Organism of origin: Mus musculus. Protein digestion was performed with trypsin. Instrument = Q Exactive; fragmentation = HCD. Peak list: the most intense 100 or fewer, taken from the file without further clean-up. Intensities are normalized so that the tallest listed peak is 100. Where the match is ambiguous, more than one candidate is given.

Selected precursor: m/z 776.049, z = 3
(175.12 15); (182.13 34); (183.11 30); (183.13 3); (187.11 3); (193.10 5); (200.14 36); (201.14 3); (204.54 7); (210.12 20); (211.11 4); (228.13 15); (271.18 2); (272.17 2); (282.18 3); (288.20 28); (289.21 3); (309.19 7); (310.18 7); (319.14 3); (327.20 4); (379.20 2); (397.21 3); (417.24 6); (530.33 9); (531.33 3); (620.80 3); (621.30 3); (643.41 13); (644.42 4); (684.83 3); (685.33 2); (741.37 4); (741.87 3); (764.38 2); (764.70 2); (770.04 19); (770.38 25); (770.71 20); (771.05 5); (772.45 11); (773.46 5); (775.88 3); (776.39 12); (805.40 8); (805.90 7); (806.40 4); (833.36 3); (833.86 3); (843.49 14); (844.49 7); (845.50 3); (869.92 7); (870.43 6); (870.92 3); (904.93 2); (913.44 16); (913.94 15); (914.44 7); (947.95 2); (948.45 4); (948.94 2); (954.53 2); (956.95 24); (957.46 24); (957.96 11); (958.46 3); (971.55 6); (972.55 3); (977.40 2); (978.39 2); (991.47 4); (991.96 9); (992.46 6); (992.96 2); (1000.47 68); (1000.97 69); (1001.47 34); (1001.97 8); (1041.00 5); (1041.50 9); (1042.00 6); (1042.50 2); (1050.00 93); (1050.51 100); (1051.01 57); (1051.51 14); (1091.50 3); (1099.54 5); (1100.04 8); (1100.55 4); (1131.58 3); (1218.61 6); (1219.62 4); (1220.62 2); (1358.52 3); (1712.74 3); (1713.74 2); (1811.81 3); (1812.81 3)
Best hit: no confident match
Precursor neutral mass: 2325.125 Da